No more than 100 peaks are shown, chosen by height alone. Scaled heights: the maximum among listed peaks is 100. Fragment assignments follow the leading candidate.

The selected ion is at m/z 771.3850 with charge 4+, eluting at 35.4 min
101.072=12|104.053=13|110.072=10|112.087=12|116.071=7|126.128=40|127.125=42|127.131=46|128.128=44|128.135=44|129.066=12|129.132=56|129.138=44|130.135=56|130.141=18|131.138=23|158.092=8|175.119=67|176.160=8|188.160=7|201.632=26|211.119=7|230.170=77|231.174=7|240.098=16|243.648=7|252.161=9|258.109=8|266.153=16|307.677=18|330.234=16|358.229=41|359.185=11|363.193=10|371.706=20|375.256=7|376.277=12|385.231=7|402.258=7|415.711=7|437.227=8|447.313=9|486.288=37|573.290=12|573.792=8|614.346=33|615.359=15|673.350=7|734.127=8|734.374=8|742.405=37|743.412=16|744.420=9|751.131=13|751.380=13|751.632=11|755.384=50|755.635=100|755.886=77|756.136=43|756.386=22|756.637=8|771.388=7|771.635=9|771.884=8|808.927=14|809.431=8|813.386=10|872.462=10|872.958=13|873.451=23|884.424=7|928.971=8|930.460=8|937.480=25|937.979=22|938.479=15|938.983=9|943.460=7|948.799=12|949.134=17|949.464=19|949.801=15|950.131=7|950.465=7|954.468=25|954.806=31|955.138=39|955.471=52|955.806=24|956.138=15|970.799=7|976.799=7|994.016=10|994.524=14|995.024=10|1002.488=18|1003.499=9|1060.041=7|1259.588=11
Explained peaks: 175.119 is y1 +R, 402.258 is y3 +AR, 201.632 is y3++, 266.153 is y4++ +E, 358.229 is b1 +[TMT6plex]-Q, 486.288 is b2 +Q, 614.346 is b3 +Q, 742.405 is b4 +Q, 873.451 is b5 +M, 1002.488 is b6 +E, 1259.588 is b8 +QE, 808.927 is b9++ +K[TMT6plex], 872.958 is b10++ +Q, 937.480 is b11++ +E, 994.016 is b12++ +L, 158.092 is y1-NH3, 385.231 is y3-NH3, 928.971 is b11-NH3++, 330.234 is a1, 755.384 is precursor-CH4SO++++, 771.388 is precursor++++, 101.072 is imm Q, 104.053 is imm M, 112.087 is imm R-NH3, 230.170 is intact tag, 126.128 is tag reporter, 127.125 is tag reporter, 127.131 is tag reporter, 128.128 is tag reporter, 128.135 is tag reporter, 129.132 is tag reporter, 129.138 is tag reporter, 130.135 is tag reporter, 130.141 is tag reporter, 131.138 is tag reporter, 231.174 is intact tag isotope, 743.412 is b4 isotope, 744.420 is b4 2nd isotope, 755.635 is precursor-CH4SO++++ isotope, 755.886 is precursor-CH4SO++++ 2nd isotope, 756.136 is precursor-CH4SO++++ 3rd isotope, 771.635 is precursor++++ isotope, 771.884 is precursor++++ 2nd isotope, 809.431 is b9++ isotope, 937.979 is b11++ isotope, 938.479 is b11++ 2nd isotope, 938.983 is b11++ 3rd isotope, 994.524 is b12++ isotope, 995.024 is b12++ 2nd isotope, 1003.499 is b6 isotope
Putative peptide: [TMT6plex]-QQQQMEQEK[TMT6plex]QELMASM[Oxidation]EEARR (confidence 50%); else [TMT6plex]-QQQQMEQEK[TMT6plex]QELM[Oxidation]ASMEEARR (confidence 45%)
Too few site-determining ions to place the modification firmly.
Source protein: Plectin (Plec, Q9QXS1) | Residues: 2682-2702 | Protein's organism: Mus musculus

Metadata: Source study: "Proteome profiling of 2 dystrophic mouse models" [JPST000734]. The sample was obtained from Mus musculus. Recorded for this sample: strain: C57BL/6 background; material: tibialis anterior muscle; health: mixed: healthy and Duchenne muscular dystrophy models; time: 16 weeks of age; multiplexed genotypes: wild type, mdx, mdx52 (3 mice each); fraction: IEF fraction 61. Protein cleavage by trypsin. Fragment spectra were generated by HCD and measured on Q Exactive.